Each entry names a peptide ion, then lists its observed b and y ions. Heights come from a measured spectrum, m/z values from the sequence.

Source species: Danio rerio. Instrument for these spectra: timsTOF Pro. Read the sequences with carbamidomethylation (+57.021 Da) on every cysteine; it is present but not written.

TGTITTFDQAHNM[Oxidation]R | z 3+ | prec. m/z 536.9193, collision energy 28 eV
260.124 17 b3
287.132 37 y4++
322.154 23 y2
322.650 19 y5++
373.208 17 b4
386.680 14 y6++
436.197 33 y3
444.193 20 y7++
517.727 46 y8++
568.251 24 y9++
573.256 14 y4
587.280 25 b11++
618.775 100 y10++
644.293 33 y5
644.302 21 b12++
675.317 44 y11++
722.372 19 b7
725.841 17 y12++
754.352 22 y13++
772.352 11 y6
887.379 18 y7
1034.447 11 y8
1135.495 18 y9
1236.543 13 y10

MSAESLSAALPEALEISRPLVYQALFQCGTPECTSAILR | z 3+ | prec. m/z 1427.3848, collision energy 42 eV
288.203 10 y2
401.287 55 y3
419.159 21 b4
475.242 44 y8++
506.192 43 b5
559.356 9 y5
619.276 57 b6
660.404 32 y6
706.308 23 b7
777.345 37 b8
820.382 75 y14++
820.435 21 y7
848.382 29 b9
949.477 51 y8
961.466 20 b10
1046.530 39 y9
1058.004 36 y18++
1058.519 36 b11
1187.561 8 b12
1212.606 100 y21++
1290.657 56 y22++
1364.630 11 y12
1492.688 24 y13
1567.288 39 b29++
1660.344 10 y29++

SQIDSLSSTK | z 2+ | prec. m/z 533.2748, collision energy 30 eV
216.098 24 b2
248.160 13 y2
329.182 19 b3
335.193 37 y3
422.225 100 y4
444.209 13 b4
531.241 7 b5
535.309 28 y5
622.341 52 y6
737.368 29 y7
850.452 43 y8

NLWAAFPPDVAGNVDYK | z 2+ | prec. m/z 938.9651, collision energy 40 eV
228.134 25 b2
310.176 17 y2
414.214 53 b3
425.203 14 y3
485.251 100 b4
524.271 8 y4
556.288 63 b5
638.314 10 y5
695.336 18 y6
703.356 94 b6
766.373 12 y7
800.409 13 b7
865.441 9 y8
897.462 6 b8
980.468 14 y9
1012.489 7 b9
1077.521 15 y10
1111.557 12 b10
1174.574 8 y11
1321.642 3 y12
1392.679 17 y13
1463.717 3 y14
1649.796 3 y15

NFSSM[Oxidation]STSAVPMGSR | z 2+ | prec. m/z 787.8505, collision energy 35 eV
262.119 25 b2
319.172 20 y3
349.151 31 b3
436.183 9 b4
547.266 100 y5
583.218 8 b5
646.334 16 y6
670.250 4 b6
717.371 18 y7
771.298 7 b7
804.403 3 y8
858.330 13 b8
905.451 9 y9
929.367 19 b9
992.483 25 y10
1028.435 13 b10
1139.518 16 y11
1226.550 12 y12
1313.582 8 y13

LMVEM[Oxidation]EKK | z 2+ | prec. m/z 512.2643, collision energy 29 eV
245.132 10 b2
275.208 20 y2
344.200 3 b3
404.250 9 y3
473.243 4 b4
551.286 17 y4
680.328 38 y5
779.397 100 y6
910.437 42 y7

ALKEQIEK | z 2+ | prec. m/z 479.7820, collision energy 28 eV
276.155 4 y2
313.223 1 b3
389.239 10 y3
442.266 13 b4
517.298 8 y4
570.325 23 b5
646.341 17 y5
683.409 9 b6
774.436 100 y6
812.451 15 b7
887.520 12 y7

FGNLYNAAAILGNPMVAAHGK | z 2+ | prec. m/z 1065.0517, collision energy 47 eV
319.140 100 b3
341.193 71 y3
412.230 44 y4
432.224 30 b4
483.267 52 y5
582.336 5 y6
595.287 21 b5
709.330 31 b6
713.376 6 y7
780.367 21 b7
810.429 31 y8
851.405 30 b8
922.442 33 b9
924.472 23 y9
981.493 42 y10
1035.526 64 b10
1094.578 21 y11
1148.610 28 b11
1205.631 28 b12
1207.662 29 y12
1278.699 31 y13
1349.736 31 y14
1420.773 13 y15
1697.879 6 y17

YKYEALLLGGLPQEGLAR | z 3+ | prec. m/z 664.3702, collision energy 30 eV
246.156 21 y2
292.166 24 b2
359.240 18 y3
385.711 74 y7++
416.262 55 y4
441.242 49 b7++
442.253 31 y8++
470.764 29 y9++
497.784 15 b8++
499.275 32 y10++
526.295 42 b9++
545.304 16 y5
554.805 14 b10++
584.271 21 b4
611.348 52 b11++
612.359 72 y12++
655.309 18 b5
673.363 16 y6
768.393 60 b6
770.416 100 y7
881.477 18 b7
883.500 35 y8
940.521 38 y9
994.561 42 b8
997.543 14 y10
1051.582 6 b9
1108.604 7 b10
1110.627 7 y11
1221.688 6 b11
1223.711 14 y12

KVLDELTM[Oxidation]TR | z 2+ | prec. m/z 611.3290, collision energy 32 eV
228.171 48 b2
276.167 58 y2
341.255 28 b3
423.202 91 y3
456.282 39 b4
524.250 68 y4
585.324 16 b5
637.334 34 y5
698.408 12 b6
766.376 88 y6
799.456 47 b7
881.403 42 y7
994.487 100 y8
1093.556 31 y9

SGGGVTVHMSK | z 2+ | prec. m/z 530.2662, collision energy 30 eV
202.082 8 b3
234.145 12 y2
259.104 15 b4
358.172 12 b5
365.185 57 y3
459.220 13 b6
502.244 78 y4
558.288 1 b7
601.313 25 y5
695.347 8 b8
702.360 100 y6
801.429 15 y7
826.388 9 b9
858.450 11 y8
913.420 3 b10
915.472 4 y9
972.493 7 y10

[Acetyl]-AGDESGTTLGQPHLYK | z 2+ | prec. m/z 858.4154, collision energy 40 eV
286.103 29 b3
310.176 48 y2
415.146 88 b4
423.260 44 y3
502.178 49 b5
559.199 36 b6
560.319 66 y4
657.372 100 y5
660.247 40 b7
761.295 9 b8
785.430 35 y6
842.452 49 y7
874.379 11 b9
931.400 22 b10
955.536 45 y8
1056.584 34 y9
1156.512 17 b12
1157.631 31 y10
1214.653 8 y11
1293.571 35 b13
1301.685 16 y12

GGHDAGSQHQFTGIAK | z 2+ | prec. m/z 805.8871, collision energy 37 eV
218.150 9 y2
252.109 35 b3
331.234 9 y3
367.136 100 b4
388.255 48 y4
438.173 72 b5
489.303 53 y5
495.195 51 b6
582.227 15 b7
636.372 59 y6
710.285 65 b8
764.430 43 y7
847.344 18 b9
901.489 38 y8
975.403 22 b10
1029.548 17 y9
1116.580 17 y10
1122.471 37 b11
1173.601 41 y11
1244.638 16 y12
1280.540 7 b13
1359.665 7 y13
1393.624 9 b14
1464.661 7 b15

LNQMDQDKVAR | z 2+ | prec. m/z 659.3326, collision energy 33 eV
228.134 8 b2
246.156 33 y2
345.224 43 y3
356.193 35 b3
473.319 100 y4
487.233 25 b4
588.346 48 y5
602.260 11 b5
716.405 87 y6
831.432 39 y7
962.472 50 y8
973.441 6 b8
1072.509 12 b9
1090.531 13 y9
1143.546 13 b10